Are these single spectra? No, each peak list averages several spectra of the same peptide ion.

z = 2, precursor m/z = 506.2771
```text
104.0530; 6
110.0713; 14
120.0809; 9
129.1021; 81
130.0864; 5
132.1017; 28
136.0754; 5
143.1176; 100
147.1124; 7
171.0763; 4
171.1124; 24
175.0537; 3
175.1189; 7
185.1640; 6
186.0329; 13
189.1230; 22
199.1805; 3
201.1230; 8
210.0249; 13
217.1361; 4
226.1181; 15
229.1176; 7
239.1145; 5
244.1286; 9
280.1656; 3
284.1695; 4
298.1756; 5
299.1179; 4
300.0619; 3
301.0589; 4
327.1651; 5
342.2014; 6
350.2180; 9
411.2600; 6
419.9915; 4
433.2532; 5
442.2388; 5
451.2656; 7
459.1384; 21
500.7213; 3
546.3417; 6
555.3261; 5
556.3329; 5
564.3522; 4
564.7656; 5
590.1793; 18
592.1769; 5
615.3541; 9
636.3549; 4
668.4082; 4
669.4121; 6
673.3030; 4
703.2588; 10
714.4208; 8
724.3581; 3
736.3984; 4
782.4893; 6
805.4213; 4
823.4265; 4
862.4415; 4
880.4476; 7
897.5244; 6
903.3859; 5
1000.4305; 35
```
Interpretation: LVHTLN(deam)GSGL
Match confidence: 99%
PTMs: deamidation on N6; Molecular formula: C44H74N12O15; Calculated mass: 1010.5397 Da; Explained intensity: 22%; Bond coverage: 6 of 9; Source protein: Serine--tRNA ligase (serS, P0A8L1); Residues: 384-393; Order not shown by the fragments: L1-H3, N6-G7
Peak identities: 110.0713 H immonium, 132.1017 y1+, 171.1124 y2-H2O+, 185.1640 a2+, 189.1230 y2+, 350.2180 b3+, 433.2532 b4-H2O+, 451.2656 b4+, 546.3417 b5-H2O+, 564.3522 b5+, 736.3984 b7+, 805.4213 b8-H2O+, 823.4265 b8+, 862.4415 b9-H2O+, 880.4476 b9+

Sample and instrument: This sample is of Escherichia coli origin. How were the ions fragmented? By HCD.